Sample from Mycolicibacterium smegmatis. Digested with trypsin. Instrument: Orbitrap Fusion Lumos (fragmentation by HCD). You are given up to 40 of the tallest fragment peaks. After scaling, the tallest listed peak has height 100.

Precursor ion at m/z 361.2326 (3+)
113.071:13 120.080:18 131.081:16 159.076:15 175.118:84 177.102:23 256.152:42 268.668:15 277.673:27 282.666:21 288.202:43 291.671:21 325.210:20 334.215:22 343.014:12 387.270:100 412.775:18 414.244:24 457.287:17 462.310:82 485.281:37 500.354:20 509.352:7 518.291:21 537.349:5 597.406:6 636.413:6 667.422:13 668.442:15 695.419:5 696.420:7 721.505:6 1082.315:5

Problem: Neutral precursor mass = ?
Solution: Neutral mass = 3 × (m/z − 1.00728) = 1080.676 Da.

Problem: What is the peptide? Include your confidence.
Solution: {"GTVRAPIVLR": 0.99}

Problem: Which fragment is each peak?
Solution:
ion	m/z
y3	387.27
y1	175.12
y8^2+	462.31
y2	288.20
b5	485.28
b4	414.24
b6-H2O^2+	282.67
b6^2+	291.67
y4	500.35
y7^2+	412.78
a5	457.29
a2	131.08
y6	668.44
b2	159.08
a7	667.42
y5	597.41
b7	695.42

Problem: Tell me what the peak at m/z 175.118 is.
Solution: The signal at m/z 175.118 corresponds to y1, namely the last residue (R), charge 1+.

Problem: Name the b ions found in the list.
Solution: b2, b4, b5, b6 and b7.

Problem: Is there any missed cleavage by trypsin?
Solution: Yes; the enzyme missed 1, after R4.

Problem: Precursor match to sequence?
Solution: By calculation the m/z is 361.2329, which means an error of -0.7 ppm.